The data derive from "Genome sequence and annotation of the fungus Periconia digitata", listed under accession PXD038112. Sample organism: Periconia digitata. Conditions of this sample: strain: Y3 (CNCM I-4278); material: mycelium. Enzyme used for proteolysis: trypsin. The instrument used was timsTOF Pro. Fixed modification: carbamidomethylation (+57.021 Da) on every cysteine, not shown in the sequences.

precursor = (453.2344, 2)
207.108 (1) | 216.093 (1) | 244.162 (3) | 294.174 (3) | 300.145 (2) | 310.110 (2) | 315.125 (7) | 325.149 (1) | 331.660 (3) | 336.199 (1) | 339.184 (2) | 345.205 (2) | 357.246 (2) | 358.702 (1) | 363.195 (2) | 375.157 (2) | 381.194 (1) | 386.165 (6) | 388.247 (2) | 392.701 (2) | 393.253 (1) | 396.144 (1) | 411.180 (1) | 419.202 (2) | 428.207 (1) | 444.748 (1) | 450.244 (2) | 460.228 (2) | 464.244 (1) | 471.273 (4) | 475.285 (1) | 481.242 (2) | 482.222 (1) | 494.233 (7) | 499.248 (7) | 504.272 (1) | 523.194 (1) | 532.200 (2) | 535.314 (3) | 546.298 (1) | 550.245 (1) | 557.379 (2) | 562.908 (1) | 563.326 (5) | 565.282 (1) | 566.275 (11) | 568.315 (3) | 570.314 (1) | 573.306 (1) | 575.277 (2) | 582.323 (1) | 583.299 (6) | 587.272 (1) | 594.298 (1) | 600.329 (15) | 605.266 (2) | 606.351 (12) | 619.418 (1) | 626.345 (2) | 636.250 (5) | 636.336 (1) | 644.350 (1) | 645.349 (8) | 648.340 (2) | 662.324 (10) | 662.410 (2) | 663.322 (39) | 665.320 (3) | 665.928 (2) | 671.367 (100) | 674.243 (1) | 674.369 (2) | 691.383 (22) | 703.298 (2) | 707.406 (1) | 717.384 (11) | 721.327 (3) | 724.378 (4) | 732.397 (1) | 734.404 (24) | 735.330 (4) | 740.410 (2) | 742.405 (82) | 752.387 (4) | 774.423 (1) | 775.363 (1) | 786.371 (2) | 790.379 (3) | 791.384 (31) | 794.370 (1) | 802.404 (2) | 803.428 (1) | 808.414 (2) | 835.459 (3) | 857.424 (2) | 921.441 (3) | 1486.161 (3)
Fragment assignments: y2 at 244.16, y3 at 357.25, y5 at 600.33, y6 at 671.37, y7 at 742.41, y5-H2O at 582.32, y5-NH3 at 583.30, y7-NH3++ at 363.20, b5-NH3 at 532.20, a2 at 207.11, internal AQD at 315.13, internal AAQD at 386.17, internal AQDL at 428.21
Likeliest peptide: YAAQDLPK
How sure: very strong, 98%
Elemental formula: C41H64N10O13
Theoretical neutral mass: 904.4654 Da
Source protein: Glutamate decarboxylase (PDIGIT_LOCUS9837, A0A9W4UKU9)
Position in protein: 47-54
Taxon: Periconia digitata